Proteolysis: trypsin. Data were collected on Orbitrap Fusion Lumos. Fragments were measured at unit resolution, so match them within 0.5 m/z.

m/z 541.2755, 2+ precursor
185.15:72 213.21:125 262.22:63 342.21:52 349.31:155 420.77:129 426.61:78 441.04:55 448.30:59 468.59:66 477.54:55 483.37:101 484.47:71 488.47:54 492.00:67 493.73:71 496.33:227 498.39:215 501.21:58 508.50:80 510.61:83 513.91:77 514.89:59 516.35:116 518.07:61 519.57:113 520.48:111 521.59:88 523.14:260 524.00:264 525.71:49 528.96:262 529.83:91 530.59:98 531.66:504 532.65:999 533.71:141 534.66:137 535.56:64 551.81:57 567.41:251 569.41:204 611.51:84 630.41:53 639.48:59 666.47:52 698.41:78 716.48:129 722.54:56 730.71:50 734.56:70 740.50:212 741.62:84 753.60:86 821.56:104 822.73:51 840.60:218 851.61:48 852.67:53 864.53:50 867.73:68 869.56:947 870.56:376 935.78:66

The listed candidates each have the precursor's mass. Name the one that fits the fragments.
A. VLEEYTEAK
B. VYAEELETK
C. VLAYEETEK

A.

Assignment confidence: very strong
Peaks accounted for: 185.15: a2 | 213.21: b2 | 342.21: b3 | 448.30: y4 | 492.00: y8++ | 532.65: precursor-H2O++ | 611.51: y5 | 722.54: y6-H2O | 740.50: y6 | 741.62: y6 isotope | 851.61: y7-H2O | 864.53: b7 | 869.56: y7 | 870.56: y7 isotope